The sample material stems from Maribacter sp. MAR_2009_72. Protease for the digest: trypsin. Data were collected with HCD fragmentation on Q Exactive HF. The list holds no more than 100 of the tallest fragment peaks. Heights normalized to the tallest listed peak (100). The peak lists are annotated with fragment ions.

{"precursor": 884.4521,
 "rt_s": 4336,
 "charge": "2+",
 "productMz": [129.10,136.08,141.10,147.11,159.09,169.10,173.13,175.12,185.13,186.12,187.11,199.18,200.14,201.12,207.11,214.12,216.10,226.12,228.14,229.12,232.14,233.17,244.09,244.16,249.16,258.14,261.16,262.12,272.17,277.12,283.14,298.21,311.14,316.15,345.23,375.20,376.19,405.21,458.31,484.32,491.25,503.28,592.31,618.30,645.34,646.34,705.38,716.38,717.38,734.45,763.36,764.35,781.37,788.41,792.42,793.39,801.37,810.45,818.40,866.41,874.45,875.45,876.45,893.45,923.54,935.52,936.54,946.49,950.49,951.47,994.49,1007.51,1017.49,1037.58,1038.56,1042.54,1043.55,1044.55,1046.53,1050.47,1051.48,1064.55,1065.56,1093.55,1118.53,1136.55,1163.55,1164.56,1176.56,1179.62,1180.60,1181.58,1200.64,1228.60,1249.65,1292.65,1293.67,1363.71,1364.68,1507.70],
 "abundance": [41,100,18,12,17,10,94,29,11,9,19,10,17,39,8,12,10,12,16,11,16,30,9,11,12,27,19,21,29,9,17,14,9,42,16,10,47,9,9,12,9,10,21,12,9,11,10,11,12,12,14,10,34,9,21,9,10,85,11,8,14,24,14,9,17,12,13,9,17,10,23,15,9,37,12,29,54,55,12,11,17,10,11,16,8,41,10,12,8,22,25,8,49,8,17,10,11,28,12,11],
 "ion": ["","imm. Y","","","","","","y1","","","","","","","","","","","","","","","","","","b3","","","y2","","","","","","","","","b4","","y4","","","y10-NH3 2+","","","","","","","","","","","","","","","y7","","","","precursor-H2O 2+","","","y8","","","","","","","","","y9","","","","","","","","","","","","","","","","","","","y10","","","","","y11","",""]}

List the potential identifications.
SGLFYYNLPNDLVPR
Match probability: 0.90

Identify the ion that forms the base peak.
It is imm. Y at m/z 136.08: the immonium ion of tyrosine.

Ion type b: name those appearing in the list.
b3 and b4.